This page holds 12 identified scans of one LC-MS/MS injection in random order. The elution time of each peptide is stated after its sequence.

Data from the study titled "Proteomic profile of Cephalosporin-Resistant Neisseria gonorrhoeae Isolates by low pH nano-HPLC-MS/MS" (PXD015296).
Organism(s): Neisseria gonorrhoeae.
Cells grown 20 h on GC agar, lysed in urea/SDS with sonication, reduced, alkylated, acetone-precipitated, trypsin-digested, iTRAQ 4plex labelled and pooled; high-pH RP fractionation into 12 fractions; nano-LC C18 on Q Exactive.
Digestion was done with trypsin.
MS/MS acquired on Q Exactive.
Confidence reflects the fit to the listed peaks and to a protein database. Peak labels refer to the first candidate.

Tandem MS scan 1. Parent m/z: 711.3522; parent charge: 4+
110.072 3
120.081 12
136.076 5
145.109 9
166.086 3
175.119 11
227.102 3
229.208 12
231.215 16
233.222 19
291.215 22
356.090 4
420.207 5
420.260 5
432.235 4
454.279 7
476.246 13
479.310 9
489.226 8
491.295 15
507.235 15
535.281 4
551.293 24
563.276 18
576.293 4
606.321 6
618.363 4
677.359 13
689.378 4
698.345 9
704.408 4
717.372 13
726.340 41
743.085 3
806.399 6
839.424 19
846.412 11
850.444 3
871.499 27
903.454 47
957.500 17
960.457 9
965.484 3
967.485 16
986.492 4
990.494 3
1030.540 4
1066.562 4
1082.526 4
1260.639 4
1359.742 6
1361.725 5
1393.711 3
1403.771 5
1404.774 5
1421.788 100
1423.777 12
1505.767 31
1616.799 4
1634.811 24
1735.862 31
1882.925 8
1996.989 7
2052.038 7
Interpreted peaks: y1 175.119, y4 476.246, y9 957.500, y12 1361.725, y14 1505.767, y15 1634.811, y16 1735.862, y17 1882.925, y18 1996.989, b3 420.207, b4 507.235, b6 717.372, b7 846.412, b8 960.457, y15-H2O 1616.799, b4-H2O 489.226, a6 689.378, imm F 120.081, whole tag 145.109
Shortlist:
* [+144.1021]-GAM[+15.9949]SPLENFTEGSTFRPVIGDTAER | 99%
RT: 76.4 min

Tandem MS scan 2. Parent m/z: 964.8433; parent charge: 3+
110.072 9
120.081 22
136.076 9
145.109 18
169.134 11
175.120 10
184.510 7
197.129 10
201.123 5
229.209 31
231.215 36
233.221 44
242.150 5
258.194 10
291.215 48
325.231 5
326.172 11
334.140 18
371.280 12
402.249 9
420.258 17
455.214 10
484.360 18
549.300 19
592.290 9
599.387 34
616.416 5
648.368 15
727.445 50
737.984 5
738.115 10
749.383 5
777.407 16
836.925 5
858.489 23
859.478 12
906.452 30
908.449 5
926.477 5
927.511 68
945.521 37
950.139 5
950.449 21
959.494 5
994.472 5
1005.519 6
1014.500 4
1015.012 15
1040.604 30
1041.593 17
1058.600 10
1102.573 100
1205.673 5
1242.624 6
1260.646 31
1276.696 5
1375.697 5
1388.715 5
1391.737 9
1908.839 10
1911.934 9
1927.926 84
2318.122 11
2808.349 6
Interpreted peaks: y1 291.215, y2 420.258, y3 549.300, y4 648.368, y5 777.407, y6 906.452, y7 1005.519, y8 1102.573, y10 1260.646, y11 1388.715, b1 258.194, b2 371.280, b3 484.360, b4 599.387, b5 727.445, b6 858.489, b7 945.521, b8 1058.600, b9 1205.673, b10 1276.696, b11 1391.737, y2-H2O 402.249, y10-H2O 1242.624, b7-H2O 927.511, b8-H2O 1040.604, internal PV-CO 169.134, internal PV 197.129, internal SI 201.123, internal LQ 242.150, internal PVE 326.172, internal FAD 334.140, internal PVEE 455.214, imm F 120.081, whole tag 145.109
Shortlist:
* [+144.1021]-ILIDQMSIFADLQGTPVEEVEEK[+144.1021] | 99%
RT: 114.3 min

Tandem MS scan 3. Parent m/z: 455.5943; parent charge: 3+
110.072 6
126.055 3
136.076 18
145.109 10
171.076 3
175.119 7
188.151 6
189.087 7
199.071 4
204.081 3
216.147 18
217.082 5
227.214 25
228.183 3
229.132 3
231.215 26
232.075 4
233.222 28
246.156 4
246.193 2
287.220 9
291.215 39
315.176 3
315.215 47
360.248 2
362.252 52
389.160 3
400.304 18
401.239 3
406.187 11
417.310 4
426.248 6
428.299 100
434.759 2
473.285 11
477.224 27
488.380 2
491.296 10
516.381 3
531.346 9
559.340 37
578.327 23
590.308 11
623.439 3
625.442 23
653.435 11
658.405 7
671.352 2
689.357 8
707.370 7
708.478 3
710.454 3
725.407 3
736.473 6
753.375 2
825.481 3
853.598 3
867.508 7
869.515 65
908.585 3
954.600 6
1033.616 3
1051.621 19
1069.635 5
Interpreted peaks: y1 291.215, y2 362.252, y3 491.296, y4 578.327, y5 707.370, b1 216.147, b2 315.215, b3 428.299, b4 559.340, b5 658.405, y3-H2O 473.285, y5-H2O 689.357, a1 188.151, a2 287.220, a3 400.304, a4 531.346, internal ES-CO 189.087, internal ES-H2O 199.071, internal ES 217.082, whole tag 145.109
Shortlist:
* [+144.1021]-AVLMVESEAK[+144.1021] | 99%
Another precursor seems to contribute: [+144.1021]-K[+144.1021]VHTDISYLAC[+57.0215]AR, 4+, precursor 456.25. Ions: y1 175.119, y2 246.156, y3 406.187, y4 477.224, y5 590.308, b3 653.435, y6 753.375, b5 869.515
RT: 48.1 min

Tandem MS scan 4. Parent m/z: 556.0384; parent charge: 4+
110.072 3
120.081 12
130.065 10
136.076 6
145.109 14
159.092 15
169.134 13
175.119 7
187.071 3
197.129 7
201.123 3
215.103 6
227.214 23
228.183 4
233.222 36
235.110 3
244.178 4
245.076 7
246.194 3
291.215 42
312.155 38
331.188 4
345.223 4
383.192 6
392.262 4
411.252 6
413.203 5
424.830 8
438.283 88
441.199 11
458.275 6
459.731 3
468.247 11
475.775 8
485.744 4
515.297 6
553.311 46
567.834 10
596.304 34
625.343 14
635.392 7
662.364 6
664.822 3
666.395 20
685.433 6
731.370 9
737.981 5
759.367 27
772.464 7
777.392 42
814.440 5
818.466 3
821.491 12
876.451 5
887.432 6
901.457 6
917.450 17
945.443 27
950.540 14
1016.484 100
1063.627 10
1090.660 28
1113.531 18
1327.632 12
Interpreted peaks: y1 291.215, y2 438.283, y3 553.311, y4 666.395, b1 331.188, b2 468.247, b3 596.304, b4 759.367, b5 945.443, b6 1016.484, b7 1113.531, b9 1327.632, a4 731.370, a5 917.450, internal PV-CO 169.134, internal PV 197.129, internal VD 215.103, internal DE 245.076, internal PVD 312.155, internal APVD 383.192, internal PVDE 441.199, imm H 110.072, imm F 120.081, imm Y 136.076, imm W 159.092, whole tag 145.109
Shortlist:
* [+144.1021]-WHQYWAPVDEVIDFK[+144.1021] | 99%
RT: 94.8 min

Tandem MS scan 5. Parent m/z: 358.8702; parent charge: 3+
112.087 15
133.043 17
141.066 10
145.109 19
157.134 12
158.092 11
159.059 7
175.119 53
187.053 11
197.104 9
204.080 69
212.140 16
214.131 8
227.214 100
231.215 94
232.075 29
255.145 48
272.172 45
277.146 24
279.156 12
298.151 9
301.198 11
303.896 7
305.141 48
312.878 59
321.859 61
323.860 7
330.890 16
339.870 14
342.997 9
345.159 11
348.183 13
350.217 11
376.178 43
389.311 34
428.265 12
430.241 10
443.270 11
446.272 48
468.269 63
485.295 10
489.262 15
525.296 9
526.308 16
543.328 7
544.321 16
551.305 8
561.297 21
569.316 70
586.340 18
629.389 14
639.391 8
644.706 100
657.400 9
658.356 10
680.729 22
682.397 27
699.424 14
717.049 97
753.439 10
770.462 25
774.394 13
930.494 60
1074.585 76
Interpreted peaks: y1 175.119, y2 272.172, y4 485.295, y5 586.340, y6 699.424, y6^2 350.217, y7 770.462, b1 305.141, b2 376.178, b3 489.262, y1-NH3 158.092, y2-NH3 255.145, y4-NH3 468.269, y5-NH3 569.316, y6-NH3 682.397, y7-NH3 753.439, a1 277.146, a2 348.183, imm R-NH3 112.087, imm C(cam) 133.043, whole tag 145.109
Shortlist:
* [+144.1021]-C[+57.0215]ALTGRPR | 99%
RT: 18.6 min

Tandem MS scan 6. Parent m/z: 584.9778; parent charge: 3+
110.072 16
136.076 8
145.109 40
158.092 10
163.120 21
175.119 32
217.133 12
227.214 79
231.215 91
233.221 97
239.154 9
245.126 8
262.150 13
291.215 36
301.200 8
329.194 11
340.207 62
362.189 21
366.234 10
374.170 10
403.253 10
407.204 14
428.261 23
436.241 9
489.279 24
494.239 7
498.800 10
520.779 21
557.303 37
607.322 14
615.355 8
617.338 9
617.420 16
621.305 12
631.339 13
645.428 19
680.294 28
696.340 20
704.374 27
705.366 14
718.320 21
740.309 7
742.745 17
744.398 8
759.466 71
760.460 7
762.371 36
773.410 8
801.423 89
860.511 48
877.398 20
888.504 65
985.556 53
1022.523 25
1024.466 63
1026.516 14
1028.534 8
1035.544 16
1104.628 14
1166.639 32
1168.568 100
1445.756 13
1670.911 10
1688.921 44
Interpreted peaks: y1 175.119, y5 621.305, b3 645.428, b4 759.466, b5 888.504, b6 985.556, b8^2 631.339, y1-NH3 158.092, y3-CH4SO 329.194, y4-CH4SO 428.261, y5-CH4SO 557.303, y6-CH4SO 704.374, y7-CH4SO 801.423, y11-CH4SO 1445.756, b5-NH3^2 436.241, a3 617.420, a5 860.511, whole tag 145.109
Shortlist:
* [+144.1021]-VK[+144.1021]ENEPFEVAM[+15.9949]R | 99%
RT: 40.3 min

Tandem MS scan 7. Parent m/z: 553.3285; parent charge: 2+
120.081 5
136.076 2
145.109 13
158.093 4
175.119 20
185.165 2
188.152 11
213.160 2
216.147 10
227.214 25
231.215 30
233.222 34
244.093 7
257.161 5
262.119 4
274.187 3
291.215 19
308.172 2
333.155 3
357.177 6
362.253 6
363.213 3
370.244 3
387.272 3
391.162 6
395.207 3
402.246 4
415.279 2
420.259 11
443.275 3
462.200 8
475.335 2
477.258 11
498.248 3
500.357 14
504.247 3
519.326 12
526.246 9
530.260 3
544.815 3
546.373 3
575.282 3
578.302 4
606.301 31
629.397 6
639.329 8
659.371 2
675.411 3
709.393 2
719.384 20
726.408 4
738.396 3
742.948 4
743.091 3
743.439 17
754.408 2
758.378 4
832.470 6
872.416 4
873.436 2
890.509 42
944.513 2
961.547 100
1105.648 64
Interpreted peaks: y1 175.119, y2 274.187, y3 387.272, y4 500.357, y5 629.397, y6 743.439, y7 890.509, b1 216.147, b2 363.213, b3 477.258, b4 606.301, b5 719.384, b6 832.470, y1-NH3 158.093, y2-NH3 257.161, y3-NH3 370.244, y6-NH3 726.408, a1 188.152, a4 578.302, parent-NH3^2 544.815, parent 1105.648, internal NEL 357.177, internal FNE 391.162, internal FNEL 504.247, imm F 120.081, whole tag 145.109
Shortlist:
* [+144.1021]-AFNELLVR | 99%
RT: 62.6 min

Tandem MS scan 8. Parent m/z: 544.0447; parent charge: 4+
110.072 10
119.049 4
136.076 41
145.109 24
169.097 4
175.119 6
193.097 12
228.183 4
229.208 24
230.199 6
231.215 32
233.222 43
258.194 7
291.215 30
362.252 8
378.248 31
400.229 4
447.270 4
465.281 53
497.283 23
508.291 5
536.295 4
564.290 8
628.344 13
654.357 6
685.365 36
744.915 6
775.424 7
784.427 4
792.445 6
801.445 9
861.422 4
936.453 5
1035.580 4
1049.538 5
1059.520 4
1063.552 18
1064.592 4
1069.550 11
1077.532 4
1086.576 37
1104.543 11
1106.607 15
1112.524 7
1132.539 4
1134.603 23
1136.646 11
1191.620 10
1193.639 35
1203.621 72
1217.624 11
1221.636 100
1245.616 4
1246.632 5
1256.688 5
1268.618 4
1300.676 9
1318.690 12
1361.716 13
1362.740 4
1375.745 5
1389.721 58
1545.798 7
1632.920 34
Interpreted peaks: y1 291.215, y2 378.248, y3 465.281, y4 628.344, y5 685.365, y6 784.427, b1 258.194, b3 508.291, b6 792.445, b10 1134.603, b11 1221.636, b12 1318.690, b13 1389.721, y3-H2O 447.270, b6-NH3 775.424, b11-H2O 1203.621, b12-H2O 1300.676, a1 230.199, a10 1106.607, a11 1193.639, internal PA 169.097, imm Y 136.076, whole tag 145.109
Shortlist:
* [+144.1021]-LSYAGRPSSASPAVGYSSK[+144.1021] | 99%
RT: 42.8 min

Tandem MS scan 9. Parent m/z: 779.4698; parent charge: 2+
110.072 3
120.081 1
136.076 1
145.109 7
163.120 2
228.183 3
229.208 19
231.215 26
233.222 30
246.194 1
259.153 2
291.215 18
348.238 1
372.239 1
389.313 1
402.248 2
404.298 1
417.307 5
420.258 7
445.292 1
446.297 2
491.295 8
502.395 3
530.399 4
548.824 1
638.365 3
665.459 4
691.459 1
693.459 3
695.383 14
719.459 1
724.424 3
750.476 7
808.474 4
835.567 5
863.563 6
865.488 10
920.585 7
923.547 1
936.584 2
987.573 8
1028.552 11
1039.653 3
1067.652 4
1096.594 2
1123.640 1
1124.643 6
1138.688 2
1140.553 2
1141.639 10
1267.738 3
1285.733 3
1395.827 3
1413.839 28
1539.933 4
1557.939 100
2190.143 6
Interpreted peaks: y1 291.215, y2 420.258, y3 491.295, y4 638.365, y5 695.383, y6 808.474, y7 865.488, y8 1028.552, y9 1141.639, b1 417.307, b2 530.399, b3 693.459, b4 750.476, b5 863.563, b6 920.585, b7 1067.652, b8 1138.688, b9 1267.738, y2-H2O 402.248, y9-H2O 1123.640, a1 389.313, a2 502.395, a3 665.459, a5 835.567, a7 1039.653, parent 1557.939, imm F 120.081, imm Y 136.076, whole tag 145.109
Shortlist:
* [+144.1021]-K[+144.1021]LYGIGFAEK[+144.1021] | 99%
RT: 54.4 min

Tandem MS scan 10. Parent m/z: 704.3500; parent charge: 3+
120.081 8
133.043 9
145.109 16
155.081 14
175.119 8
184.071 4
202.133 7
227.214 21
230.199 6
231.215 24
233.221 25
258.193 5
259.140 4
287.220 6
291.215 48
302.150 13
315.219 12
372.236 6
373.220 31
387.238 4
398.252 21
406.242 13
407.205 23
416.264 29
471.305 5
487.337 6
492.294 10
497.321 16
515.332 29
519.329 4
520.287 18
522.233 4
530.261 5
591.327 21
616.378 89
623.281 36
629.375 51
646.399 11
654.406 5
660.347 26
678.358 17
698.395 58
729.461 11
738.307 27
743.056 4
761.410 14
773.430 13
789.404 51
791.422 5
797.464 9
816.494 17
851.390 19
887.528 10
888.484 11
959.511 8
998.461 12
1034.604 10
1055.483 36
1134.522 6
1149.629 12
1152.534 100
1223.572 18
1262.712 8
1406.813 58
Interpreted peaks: y1 175.119, y3 407.205, y4 522.233, y5 623.281, y6 738.307, y7 851.390, y8 998.461, y9 1055.483, y10 1152.534, y11 1223.572, b1 202.133, b3 416.264, b4 515.332, b5 629.375, b6 789.404, b8 959.511, y2-NH3 259.140, y10-H2O 1134.522, b3-H2O 398.252, b4-H2O 497.321, a2 287.220, a4 487.337, a6 761.410, internal PG 155.081, internal PGF 302.150, internal PGFID 530.261, imm F 120.081, imm C(cam) 133.043, whole tag 145.109
Shortlist:
* [+144.1021]-GITVNC[+57.0215]VAPGFIDTDMTR | 99%
Another precursor seems to contribute: [+144.1021]-IDFASLPLDK[+144.1021], 2+, precursor 703.91. Ions: y1 291.215, b2 373.220, y2 406.242, y3 519.329, b3 520.287, b4 591.327, y4 616.378, b5 678.358, y5 729.461, y6 816.494, y7 887.528, y8 1034.604, y9 1149.629
RT: 77.1 min

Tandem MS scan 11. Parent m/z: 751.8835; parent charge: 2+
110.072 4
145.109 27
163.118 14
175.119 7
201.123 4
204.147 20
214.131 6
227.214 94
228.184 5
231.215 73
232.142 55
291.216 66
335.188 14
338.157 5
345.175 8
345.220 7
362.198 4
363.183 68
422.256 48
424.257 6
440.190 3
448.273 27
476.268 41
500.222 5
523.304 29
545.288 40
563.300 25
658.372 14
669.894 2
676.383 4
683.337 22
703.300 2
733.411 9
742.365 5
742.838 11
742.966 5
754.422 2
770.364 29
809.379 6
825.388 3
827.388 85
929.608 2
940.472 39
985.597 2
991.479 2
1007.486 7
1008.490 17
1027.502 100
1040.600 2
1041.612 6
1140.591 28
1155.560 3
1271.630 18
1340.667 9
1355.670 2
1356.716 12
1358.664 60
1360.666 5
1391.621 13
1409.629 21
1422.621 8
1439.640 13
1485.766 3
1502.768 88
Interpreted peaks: y1 291.216, y2 422.256, y3 523.304, y4 683.337, y5 770.364, y6 827.388, y7 940.472, y8 1027.502, y9 1140.591, y10 1271.630, b1 232.142, b2 363.183, b3 476.268, b4 563.300, b5 676.383, b6 733.411, y6-H2O 809.379, b2-H2O 345.175, b4-H2O 545.288, b5-H2O 658.372, a1 204.147, a2 335.188, a3 448.273, parent 1502.768, internal IS 201.123, whole tag 145.109
Shortlist:
* [+144.1021]-SMISLGSC[+57.0215]TMK[+144.1021] | 99%
RT: 54.5 min

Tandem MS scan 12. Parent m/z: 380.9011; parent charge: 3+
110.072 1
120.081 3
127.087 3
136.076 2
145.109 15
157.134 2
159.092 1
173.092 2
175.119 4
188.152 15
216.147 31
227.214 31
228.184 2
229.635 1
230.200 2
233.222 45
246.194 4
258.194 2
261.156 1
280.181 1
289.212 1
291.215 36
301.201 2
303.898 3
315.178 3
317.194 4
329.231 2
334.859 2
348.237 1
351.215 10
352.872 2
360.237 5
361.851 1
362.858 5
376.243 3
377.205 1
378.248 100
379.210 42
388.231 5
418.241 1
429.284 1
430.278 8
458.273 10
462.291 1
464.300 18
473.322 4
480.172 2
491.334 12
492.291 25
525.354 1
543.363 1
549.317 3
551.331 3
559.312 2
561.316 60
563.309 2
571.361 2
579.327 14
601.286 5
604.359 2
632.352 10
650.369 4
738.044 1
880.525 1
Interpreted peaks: y1 291.215, y2 378.248, y3 491.334, b1 216.147, b2 379.210, b3 492.291, b4 579.327, b5 650.369, y2-H2O 360.237, y3-H2O 473.322, b4-H2O 561.316, b5-H2O 632.352, a1 188.152, a2 351.215, a3 464.300, a4 551.331, imm Y 136.076, whole tag 145.109
Shortlist:
* [+144.1021]-AYLSALSK[+144.1021] | 99%
RT: 50.5 min